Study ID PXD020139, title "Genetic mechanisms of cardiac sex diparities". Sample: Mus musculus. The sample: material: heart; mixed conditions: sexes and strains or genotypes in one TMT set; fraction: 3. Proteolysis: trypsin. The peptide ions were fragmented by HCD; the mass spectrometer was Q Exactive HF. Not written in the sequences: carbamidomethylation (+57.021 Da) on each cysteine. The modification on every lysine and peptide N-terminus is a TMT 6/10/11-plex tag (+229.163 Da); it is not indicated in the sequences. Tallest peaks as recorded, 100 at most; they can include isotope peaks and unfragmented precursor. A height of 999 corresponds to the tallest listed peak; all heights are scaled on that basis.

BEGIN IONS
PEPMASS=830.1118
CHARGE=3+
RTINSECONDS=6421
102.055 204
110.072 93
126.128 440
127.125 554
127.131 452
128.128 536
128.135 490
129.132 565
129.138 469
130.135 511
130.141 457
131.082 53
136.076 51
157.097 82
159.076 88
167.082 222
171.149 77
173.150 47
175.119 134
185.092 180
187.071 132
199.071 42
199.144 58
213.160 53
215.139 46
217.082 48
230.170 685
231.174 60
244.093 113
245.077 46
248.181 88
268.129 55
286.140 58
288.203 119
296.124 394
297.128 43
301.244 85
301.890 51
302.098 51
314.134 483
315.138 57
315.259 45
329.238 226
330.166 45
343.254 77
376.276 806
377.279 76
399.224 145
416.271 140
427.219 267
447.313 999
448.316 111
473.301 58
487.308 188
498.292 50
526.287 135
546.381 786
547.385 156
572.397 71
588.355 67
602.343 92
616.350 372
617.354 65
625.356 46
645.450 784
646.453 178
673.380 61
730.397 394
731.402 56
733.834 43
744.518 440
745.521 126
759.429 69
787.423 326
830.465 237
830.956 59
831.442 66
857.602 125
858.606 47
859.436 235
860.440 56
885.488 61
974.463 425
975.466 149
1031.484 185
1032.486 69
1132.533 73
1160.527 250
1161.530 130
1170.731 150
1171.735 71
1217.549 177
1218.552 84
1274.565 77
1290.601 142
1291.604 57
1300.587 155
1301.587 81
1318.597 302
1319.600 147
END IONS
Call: VSAENEN(deam)GEGTPSEIVVVAK (confidence 99%)
Calculated monoisotopic mass: 2487.3110 Da | Precursor mass error: +1.0 ppm | Backbone bonds with an ion: 17 of 19 | From protein: Titin (Ttn, A2ASS6) | Protein positions: 21744-21763 | Measured neutral mass: 2487.314 Da | Order taken from the database: P12-E14
Peak identities:
102.06	E immonium
126.13	tag reporter
127.13	tag reporter
127.13	tag reporter
128.13	tag reporter
128.14	tag reporter
129.13	tag reporter
129.14	tag reporter
130.14	tag reporter
130.14	tag reporter
131.08	internal-SA-CO
157.10	internal-PS-CO
159.08	internal-SA
167.08	internal-PS-H2O
171.15	internal-VV-CO
185.09	internal-PS
187.07	internal-GE
199.07	internal-SE-H2O
199.14	internal-VV
213.16	internal-IV
217.08	internal-SE
230.17	whole tag
231.17	whole tag M+1
244.09	internal-EN
245.08	internal-EN(deam)
268.13	internal-TPS-H2O
286.14	internal-TPS
296.12	internal-PSE-H2O
297.13	internal-PSE-H2O M+1
301.24	a1
302.10	internal-EN(deam)G
314.13	internal-PSE
315.14	internal-PSE M+1
329.24	b1
330.17	internal-SEI
376.28	y1
377.28	y1 M+1
416.27	b2
427.22	internal-PSEI
447.31	y2
448.32	y2 M+1
487.31	b3
526.29	internal-PSEIV
546.38	y3
547.39	y3 M+1
588.36	a4
616.35	b4
617.35	b4 M+1
625.36	internal-PSEIVV
645.45	y4
646.45	y4 M+1
730.40	b5
731.40	b5 M+1
744.52	y5
745.52	y5 M+1
831.44	a6
857.60	y6
858.61	y6 M+1
859.44	b6
860.44	b6 M+1
974.46	b7
975.47	b7 M+1
1031.48	b8
1032.49	b8 M+1
1132.53	a9
1160.53	b9
1161.53	b9 M+1
1170.73	y9
1171.74	y9 M+1
1217.55	b10
1218.55	b10 M+1
1290.60	a11
1291.60	a11 M+1
1300.59	b11-H2O
1301.59	b11-H2O M+1
1318.60	b11
1319.60	b11 M+1